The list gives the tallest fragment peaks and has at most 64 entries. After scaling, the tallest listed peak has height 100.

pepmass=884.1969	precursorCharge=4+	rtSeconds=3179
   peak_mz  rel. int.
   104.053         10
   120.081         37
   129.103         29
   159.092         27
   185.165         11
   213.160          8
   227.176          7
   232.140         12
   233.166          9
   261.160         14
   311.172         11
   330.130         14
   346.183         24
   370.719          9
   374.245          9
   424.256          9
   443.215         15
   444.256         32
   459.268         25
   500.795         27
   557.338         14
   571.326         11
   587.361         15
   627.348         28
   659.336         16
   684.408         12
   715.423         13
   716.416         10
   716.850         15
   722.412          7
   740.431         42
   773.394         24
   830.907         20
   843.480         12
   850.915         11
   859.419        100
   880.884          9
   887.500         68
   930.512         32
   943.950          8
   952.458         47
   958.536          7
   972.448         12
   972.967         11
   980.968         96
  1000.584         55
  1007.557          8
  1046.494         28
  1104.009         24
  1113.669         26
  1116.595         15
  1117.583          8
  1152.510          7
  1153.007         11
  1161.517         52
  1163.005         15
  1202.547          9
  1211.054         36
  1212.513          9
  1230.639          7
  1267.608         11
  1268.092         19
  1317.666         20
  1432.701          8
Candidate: TSKPNVIFILVDDMGWGDLDSNWSQQKLNGR
Match probability: 99%
Alternatives: nothing close
Modifications: none
Calculated monoisotopic mass: 3532.7409 Da
Bonds covered: 24 of 30
Protein: Sulfatase (Amuc_0451, B2UNH7)
Protein positions: 34-64
Precursor neutral mass: 3532.758 Da
Peaks accounted for: 104.053 (imm M), 120.081 (imm F), 185.165 (internal-VI-CO), 213.160 (internal-VI), 227.176 (internal-IL), 232.140 (y2), 233.166 (internal-IF-CO), 261.160 (internal-IF), 311.172 (internal-PNV), 330.130 (internal-VDD), 346.183 (y3), 370.719 (b7++), 374.245 (internal-IFI), 424.256 (internal-PNVI), 443.215 (internal-LVDD), 444.256 (b8++), 459.268 (y4), 500.795 (b9++), 557.338 (b10++), 571.326 (internal-PNVIF), 587.361 (y5), 627.348 (b6), 659.336 (y11++), 684.408 (internal-PNVIFI), 715.423 (y6), 716.850 (y12++), 740.431 (b7), 773.394 (y13++), 830.907 (y14++), 843.480 (y7), 859.419 (y15++), 887.500 (b8), 930.512 (y8), 943.950 (y16-NH3++), 952.458 (y16++), 972.448 (y17-NH3++), 980.968 (y17++), 1000.584 (b9), 1046.494 (y18++), 1104.009 (y19++), 1113.669 (b10), 1116.595 (y9), 1152.510 (y20-H2O++), 1153.007 (y20-NH3++), 1161.517 (y20++), 1202.547 (y21-NH3++), 1211.054 (y21++), 1230.639 (y10), 1317.666 (y11), 1432.701 (y12)

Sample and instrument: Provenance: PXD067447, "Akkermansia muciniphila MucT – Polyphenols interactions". Derived from Akkermansia muciniphila ATCC BAA-835. Conditions of this sample: strain: MucT (ATCC BAA-835); material: cells; medium: basal medium; treatment: vehicle control; time: 21 h. The proteins underwent trypsin digestion. Fragment spectra were generated by HCD and measured on Orbitrap Exploris 480.